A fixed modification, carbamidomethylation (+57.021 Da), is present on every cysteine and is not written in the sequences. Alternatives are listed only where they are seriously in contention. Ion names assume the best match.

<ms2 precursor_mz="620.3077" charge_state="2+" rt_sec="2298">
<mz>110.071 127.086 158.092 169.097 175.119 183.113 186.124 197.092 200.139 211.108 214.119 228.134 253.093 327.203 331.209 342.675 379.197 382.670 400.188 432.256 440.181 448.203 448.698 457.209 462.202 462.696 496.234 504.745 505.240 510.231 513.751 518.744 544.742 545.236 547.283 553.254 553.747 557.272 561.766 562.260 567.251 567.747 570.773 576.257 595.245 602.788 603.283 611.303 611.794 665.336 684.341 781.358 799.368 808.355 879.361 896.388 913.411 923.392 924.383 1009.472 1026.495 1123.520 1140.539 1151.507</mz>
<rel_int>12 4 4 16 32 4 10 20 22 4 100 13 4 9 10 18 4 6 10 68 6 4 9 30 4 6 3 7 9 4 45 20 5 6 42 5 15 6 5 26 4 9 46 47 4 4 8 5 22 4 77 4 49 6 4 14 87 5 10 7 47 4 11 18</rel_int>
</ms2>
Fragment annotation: 175.119 -> y1 +R | 331.209 -> y3 +GV | 432.256 -> y4 +T | 547.283 -> y5 +D | 684.341 -> y6 +H | 342.675 -> y6 2+ | 799.368 -> y7 +D | 400.188 -> y7 2+ | 913.411 -> y8 +N | 457.209 -> y8 2+ | 1026.495 -> y9 +L | 513.751 -> y9 2+ | 1140.539 -> y10 +N | 570.773 -> y10 2+ | 214.119 -> b2 +VN | 327.203 -> b3 +L | 808.355 -> b7 | 158.092 -> y1-NH3 | 781.358 -> y7-H2O | 896.388 -> y8-NH3 | 448.203 -> y8-H2O 2+ | 448.698 -> y8-NH3 2+ | 1009.472 -> y9-NH3 | 504.745 -> y9-H2O 2+ | 505.240 -> y9-NH3 2+ | 1123.520 -> y10-NH3 | 561.766 -> y10-H2O 2+ | 562.260 -> y10-NH3 2+ | 197.092 -> b2-NH3 | 186.124 -> a2 | 611.303 -> prec-H2O 2+ | 611.794 -> prec-NH3 2+ | 200.139 -> int NL-CO | 228.134 -> int NL | 253.093 -> int DH | 110.071 -> H immonium
Call: VNLNDHDTGVR
How sure: 99%
Alternative assignments: none
Modifications: none
Chemical formula: C50H82N18O19
Intensity explained: 79%
Cleavages seen: 9 of 10
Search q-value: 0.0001
Protein match: Isoleucine--tRNA ligase (ileS, A0A857DG91)
Organism: Dehalobacter restrictus
Observed mass: 1238.601 Da
Order not fixed by the main ion series: G9-V10

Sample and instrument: The sample material stems from Dehalobacter restrictus. Digestion was done with trypsin. Setup: Orbitrap Exploris 480, HCD.